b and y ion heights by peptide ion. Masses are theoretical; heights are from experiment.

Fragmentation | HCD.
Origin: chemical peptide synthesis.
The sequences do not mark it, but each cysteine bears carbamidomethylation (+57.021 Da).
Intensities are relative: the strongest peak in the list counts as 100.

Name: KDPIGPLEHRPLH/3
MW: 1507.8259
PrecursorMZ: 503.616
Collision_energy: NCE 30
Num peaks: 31
156.077 27 y1+
244.129 20 b2+
261.661 1 y4++
269.161 2 y2+
304.674 1 b6++
330.190 11 y5++
341.182 1 b3+
366.214 8 y3+
394.712 3 y6++
451.254 3 y7++
454.266 2 b4+
494.267 2 b9++
499.780 18 y8++
511.287 7 b5+
522.315 11 y4+
528.291 73 y9++
572.317 2 b10++
584.833 18 y10++
608.340 1 b6+
620.844 1 b11++
633.359 100 y11++
659.374 20 y5+
677.385 5 b12++
690.873 17 y12++
721.424 2 b7+
788.416 11 y6+
850.467 3 b8+
901.500 7 y7+
998.553 9 y8+
1055.574 22 y9+
1168.659 2 y10+

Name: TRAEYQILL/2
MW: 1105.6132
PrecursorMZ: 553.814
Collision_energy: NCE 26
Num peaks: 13
132.102 8 y1+
245.186 26 y2+
258.156 1 b2+
311.153 1 b5++
358.270 1 y3+
375.182 24 b6++
431.725 17 b7++
458.236 3 b4+
488.267 3 b8++
621.299 5 b5+
749.358 52 b6+
862.442 100 b7+
975.526 15 b8+

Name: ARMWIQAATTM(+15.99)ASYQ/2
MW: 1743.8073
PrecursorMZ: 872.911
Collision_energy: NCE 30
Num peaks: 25
147.076 100 y1+
228.146 6 b2+
310.140 73 y2+
359.186 4 b3+
397.172 9 y3+
429.226 7 b7++
464.745 10 b8++
468.209 7 y4+
545.265 13 b4+
615.244 3 y5+
639.310 4 b11++
658.349 30 b5+
674.829 3 b12++
716.292 3 y6+
718.345 3 b13++
786.408 32 b6+
857.445 27 b7+
928.482 45 b8+
959.414 5 y9+
1029.530 23 b9+
1130.578 17 b10+
1277.613 15 b11+
1348.650 14 b12+
1435.682 26 b13+
1598.745 7 b14+

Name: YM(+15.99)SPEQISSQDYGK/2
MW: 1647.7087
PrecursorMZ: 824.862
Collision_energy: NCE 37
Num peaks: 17
147.113 18 y1+
204.134 53 y2+
311.106 82 b2+
367.198 78 y3+
398.138 27 b3+
482.225 39 y4+
495.191 2 b4+
610.283 18 y5+
626.296 6 y11++
669.812 2 y12++
697.315 46 y6+
784.347 100 y7+
897.431 41 y8+
1025.490 16 y9+
1154.532 15 y10+
1251.585 29 y11+
1338.617 20 y12+